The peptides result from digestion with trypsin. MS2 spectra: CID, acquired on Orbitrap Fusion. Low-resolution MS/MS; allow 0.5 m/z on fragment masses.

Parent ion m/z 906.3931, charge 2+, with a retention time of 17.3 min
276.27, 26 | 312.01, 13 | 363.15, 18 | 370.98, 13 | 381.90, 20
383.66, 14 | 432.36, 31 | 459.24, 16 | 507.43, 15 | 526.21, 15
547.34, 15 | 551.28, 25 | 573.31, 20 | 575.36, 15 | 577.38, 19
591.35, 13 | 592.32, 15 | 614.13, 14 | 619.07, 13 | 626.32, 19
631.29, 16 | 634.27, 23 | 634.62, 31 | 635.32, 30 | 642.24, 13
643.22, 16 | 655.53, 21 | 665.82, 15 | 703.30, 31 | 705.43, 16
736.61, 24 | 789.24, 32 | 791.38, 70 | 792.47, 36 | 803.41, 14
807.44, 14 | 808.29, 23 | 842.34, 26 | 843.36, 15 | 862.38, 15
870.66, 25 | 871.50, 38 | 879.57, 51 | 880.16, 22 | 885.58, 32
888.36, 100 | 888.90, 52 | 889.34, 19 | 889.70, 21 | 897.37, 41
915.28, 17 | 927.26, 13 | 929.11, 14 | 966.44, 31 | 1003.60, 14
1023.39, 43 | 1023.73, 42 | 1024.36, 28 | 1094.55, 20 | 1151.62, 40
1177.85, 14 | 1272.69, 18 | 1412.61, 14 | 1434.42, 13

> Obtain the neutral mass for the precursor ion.
Subtract 1.00728 from the m/z and multiply the result by 2: 1810.772 Da.

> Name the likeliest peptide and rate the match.
AQEASSSGAGSSSASDGVEK
Match confidence: secure

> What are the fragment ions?
276.27: y2 | 432.36: y4 | 459.24: a5 | 547.34: y5 | 634.62: y6 | 643.22: b7-H2O | 705.43: y7 | 789.24: b9 | 879.57: y9 | 897.37: precursor-H2O++ | 966.44: y10 | 1003.60: b12-NH3 | 1023.39: y11 | 1094.55: y12 | 1151.62: y13 | 1412.61: y16

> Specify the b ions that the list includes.
b9.

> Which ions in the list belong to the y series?
y2, y4, y5, y6, y7, y9, y10, y11, y12, y13 and y16.

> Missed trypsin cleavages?
Missed sites: 0.